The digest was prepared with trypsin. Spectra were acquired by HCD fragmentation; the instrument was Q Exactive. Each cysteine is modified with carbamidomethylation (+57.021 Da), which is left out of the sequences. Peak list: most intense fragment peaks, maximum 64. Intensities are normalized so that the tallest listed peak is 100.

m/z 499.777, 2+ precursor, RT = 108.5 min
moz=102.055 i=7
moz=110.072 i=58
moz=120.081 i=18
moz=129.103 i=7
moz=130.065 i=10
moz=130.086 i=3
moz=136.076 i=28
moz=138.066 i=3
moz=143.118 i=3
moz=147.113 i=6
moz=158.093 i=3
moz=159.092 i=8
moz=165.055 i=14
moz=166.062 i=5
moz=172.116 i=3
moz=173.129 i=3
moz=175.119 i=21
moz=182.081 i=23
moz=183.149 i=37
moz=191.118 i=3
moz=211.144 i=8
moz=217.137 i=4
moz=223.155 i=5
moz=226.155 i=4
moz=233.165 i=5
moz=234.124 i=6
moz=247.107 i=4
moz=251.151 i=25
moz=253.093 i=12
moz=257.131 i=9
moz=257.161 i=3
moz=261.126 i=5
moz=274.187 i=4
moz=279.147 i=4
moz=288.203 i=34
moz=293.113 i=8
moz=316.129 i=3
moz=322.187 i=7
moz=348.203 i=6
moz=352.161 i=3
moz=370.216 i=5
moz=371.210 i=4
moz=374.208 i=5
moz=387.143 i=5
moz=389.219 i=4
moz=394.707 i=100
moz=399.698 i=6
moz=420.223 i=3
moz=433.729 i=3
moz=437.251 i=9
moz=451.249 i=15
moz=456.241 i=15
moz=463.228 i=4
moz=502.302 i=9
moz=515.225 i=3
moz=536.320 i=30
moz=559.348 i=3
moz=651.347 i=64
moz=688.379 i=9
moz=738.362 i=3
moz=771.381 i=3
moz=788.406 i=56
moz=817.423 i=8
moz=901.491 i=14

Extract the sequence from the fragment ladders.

From precursor m/z 499.777 and charge 2+, the neutral mass comes to 997.539 Da.

y ions, from the C-terminus, starting at water plus a proton (19.018):
y1 175.119: +156.101 = R
y2 274.187: +99.068 = V
y3 437.251: +163.064 = Y
y4 536.320: +99.069 = V
y5 651.347: +115.027 = D
y6 788.406: +137.059 = H
y7 901.491: +113.085 = L/I
The last y ion falls 97.06 short of MH+, which corresponds to P

b ions, from the N-terminus, starting at a proton (1.007):
b2 211.144: +210.137 = a gap, perhaps L/I + P
b3 348.203: +137.059 = H
b4 463.228: +115.025 = D

The matching sequence is PLHDVYVR, which has a calculated mass of 997.535 Da. The mass differences alone cannot distinguish L from I.

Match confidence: high
Peak assignments: 110.07 immonium H; 136.08 immonium Y; 158.09 y1-NH3; 175.12 y1; 183.15 a2; 211.14 b2; 223.16 internal LH-CO; 251.15 internal LH; 253.09 internal HD; 257.16 y2-NH3; 274.19 y2; 348.20 b3; 352.16 internal HDV; 394.71 y6 2+; 420.22 y3-NH3; 437.25 y3; 451.25 y7 2+; 463.23 b4; 515.23 internal HDVY; 536.32 y4; 651.35 y5; 771.38 y6-NH3; 788.41 y6; 901.49 y7